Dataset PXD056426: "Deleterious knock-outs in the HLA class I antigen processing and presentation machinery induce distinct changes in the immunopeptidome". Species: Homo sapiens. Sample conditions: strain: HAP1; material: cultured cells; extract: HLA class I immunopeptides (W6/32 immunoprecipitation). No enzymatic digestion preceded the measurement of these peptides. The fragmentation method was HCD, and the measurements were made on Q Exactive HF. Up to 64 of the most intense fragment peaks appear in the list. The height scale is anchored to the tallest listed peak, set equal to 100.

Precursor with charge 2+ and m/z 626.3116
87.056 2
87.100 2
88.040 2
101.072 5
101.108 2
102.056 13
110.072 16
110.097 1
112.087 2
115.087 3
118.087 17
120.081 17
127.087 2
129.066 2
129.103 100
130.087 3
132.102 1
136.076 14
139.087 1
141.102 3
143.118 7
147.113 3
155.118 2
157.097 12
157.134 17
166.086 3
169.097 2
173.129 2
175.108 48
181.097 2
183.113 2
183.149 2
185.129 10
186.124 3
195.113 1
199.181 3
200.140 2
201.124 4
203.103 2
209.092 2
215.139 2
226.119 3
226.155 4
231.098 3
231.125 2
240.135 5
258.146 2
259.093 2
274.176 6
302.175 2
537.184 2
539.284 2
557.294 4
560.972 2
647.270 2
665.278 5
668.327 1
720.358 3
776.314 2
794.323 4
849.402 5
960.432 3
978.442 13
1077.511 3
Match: ALEKDYEEVGV
Conf.: 99%
PTMs: none | Precursor error: +4.5 ppm | Bond coverage: 7 of 10 | Precursor neutral mass: 1250.609 Da | Residues whose order the peaks leave open: A1-L2, E3-D5
Peak annotations: y1 = 118.09; y2 = 175.11; y3 = 274.18; b2 = 185.13; b5 = 557.29; b6 = 720.36; b7 = 849.40; b8 = 978.44; b9 = 1077.51; y2-18 = 157.10; b5-18 = 539.28; b8-18 = 960.43; a2 = 157.13; internal DYEE = 537.18; imm(D) = 88.04; imm(K) = 101.11; imm(E) = 102.06; imm(Y) = 136.08